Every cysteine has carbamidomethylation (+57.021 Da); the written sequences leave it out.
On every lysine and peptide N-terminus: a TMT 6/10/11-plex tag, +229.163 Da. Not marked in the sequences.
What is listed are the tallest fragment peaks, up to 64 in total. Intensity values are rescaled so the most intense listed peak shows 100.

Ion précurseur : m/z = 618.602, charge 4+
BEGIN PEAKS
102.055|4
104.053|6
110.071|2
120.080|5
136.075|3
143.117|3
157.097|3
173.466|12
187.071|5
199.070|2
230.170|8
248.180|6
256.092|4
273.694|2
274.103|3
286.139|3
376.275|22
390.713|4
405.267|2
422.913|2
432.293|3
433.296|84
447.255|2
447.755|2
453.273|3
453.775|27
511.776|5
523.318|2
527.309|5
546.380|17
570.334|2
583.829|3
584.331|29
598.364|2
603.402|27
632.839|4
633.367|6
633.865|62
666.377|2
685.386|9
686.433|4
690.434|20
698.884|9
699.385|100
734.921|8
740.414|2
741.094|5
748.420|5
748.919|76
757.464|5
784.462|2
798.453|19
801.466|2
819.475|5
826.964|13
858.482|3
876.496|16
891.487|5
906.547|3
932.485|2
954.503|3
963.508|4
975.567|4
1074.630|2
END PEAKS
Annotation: 376.275 is y_1, 433.296 is y_2, 546.380 is y_3, 273.694 is y_3++, 603.402 is y_4, 690.434 is y_5, 819.475 is y_6, 876.496 is y_7, 975.567 is y_8, 1074.630 is y_9, 906.547 is b_4, 453.775 is b_4++, 527.309 is b_5++, 584.331 is b_6++, 633.865 is b_7++, 699.385 is b_8++, 748.919 is b_9++, 798.453 is b_10++, 826.964 is b_11++, 891.487 is b_12++, 963.508 is b_14++, 801.466 is y_6-H2O, 858.482 is y_7-H2O, 954.503 is b_14-H2O++, 157.097 is internal VG, 187.071 is internal GE, 256.092 is internal GES-H2O, 274.103 is internal GES, 286.139 is internal VGE, 102.055 is imm(E), 104.053 is imm(M), 120.080 is imm(F), 230.170 is cleaved tag
Assignment: KGFN(deam)FNVMVVGESGLGK [good, 95%]
Modified residues: deamidation on N4
Share of listed intensity explained: 83%
Bonds covered: 13 of 16
Source protein: Septin-like protein (CTHT_0032480, G0S572)
Protein positions: 204-220
Protein's organism: Chaetomium thermophilum
Measured neutral mass: 2470.379 Da

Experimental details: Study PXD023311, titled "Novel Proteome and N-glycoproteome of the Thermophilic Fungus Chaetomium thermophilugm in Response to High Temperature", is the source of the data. The specimen is from Thermochaetoides thermophila. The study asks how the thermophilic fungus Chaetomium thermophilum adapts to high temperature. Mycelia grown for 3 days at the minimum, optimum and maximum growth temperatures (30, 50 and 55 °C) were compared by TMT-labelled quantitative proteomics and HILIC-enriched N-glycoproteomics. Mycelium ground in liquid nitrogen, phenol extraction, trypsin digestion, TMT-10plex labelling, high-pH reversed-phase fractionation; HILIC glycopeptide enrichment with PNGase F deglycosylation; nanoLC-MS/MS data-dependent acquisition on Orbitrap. Digestion of the proteins employed trypsin. Instrument: Q Exactive Plus (fragmentation by HCD).